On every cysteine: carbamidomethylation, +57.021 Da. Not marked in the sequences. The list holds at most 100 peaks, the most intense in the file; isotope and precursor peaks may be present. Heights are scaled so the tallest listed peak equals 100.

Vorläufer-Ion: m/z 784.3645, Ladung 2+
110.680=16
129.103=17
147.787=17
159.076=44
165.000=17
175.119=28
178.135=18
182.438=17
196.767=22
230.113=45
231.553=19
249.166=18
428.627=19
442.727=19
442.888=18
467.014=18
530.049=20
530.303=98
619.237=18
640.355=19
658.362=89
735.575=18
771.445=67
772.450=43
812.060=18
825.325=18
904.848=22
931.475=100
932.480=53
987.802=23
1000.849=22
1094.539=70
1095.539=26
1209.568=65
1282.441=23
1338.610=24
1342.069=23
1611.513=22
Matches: {"TGAEDYCIQGQVAR": 0.99}
Molecular formula: C64H102N20O24S | Calculated mass: 1566.7097 Da | Precursor error: +3.1 ppm | Explained intensity: 62% | Bonds covered: 9 of 13 | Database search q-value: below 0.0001 | Neutral mass: 1566.714 Da | Stretches of unproven order: T1-G2, G10-A13
Explained peaks: {"175.12": "y1", "530.30": "y5", "658.36": "y6", "771.45": "y7", "931.48": "y8", "1094.54": "y9", "1209.57": "y10", "1338.61": "y11", "159.08": "b2", "230.11": "b3", "619.24": "b6-H2O", "772.45": "y7 isotope", "932.48": "y8 isotope", "1095.54": "y9 isotope"}

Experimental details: Organism: Dicentrarchus labrax. The sample: material: liver; time: 85 days of feeding. Peptides were generated by digestion with trypsin. The mass spectrometer used for acquisition was Q Exactive.